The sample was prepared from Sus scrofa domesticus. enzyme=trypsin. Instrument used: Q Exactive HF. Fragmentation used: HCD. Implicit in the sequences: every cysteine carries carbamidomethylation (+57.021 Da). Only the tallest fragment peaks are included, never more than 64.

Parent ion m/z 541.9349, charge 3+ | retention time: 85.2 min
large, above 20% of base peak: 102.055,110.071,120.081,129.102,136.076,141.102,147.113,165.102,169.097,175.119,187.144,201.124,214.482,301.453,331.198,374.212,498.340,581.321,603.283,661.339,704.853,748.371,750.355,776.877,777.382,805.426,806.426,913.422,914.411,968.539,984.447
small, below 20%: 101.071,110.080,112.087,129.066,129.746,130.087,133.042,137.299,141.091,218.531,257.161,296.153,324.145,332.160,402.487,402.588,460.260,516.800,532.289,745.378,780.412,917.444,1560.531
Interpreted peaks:
175.119: y1 +R
806.426: y6
460.260: y7^2 +L
516.800: y8^2 +I
581.321: y9^2 +E
661.339: y10^2 +C
704.853: y11^2 +S
748.371: y12^2 +S
776.877: y13^2 +G
129.066: b2 +AG
101.071: a2
102.055: imm(E)
112.087: imm(R-NH3)
120.081: imm(F)
133.042: imm(C(cam))
777.382: y13^2 13C
Putative peptide: AGSSCEILQEAFRR
Estimated confidence: 99%
Molecular formula: C67H110N22O23S | Calculated monoisotopic mass: 1622.7835 Da | Error: -0.4 ppm | Share of listed intensity explained: 36% | Bonds covered: 9 of 13 | Protein's organism: Sus scrofa | Precursor neutral mass: 1622.783 Da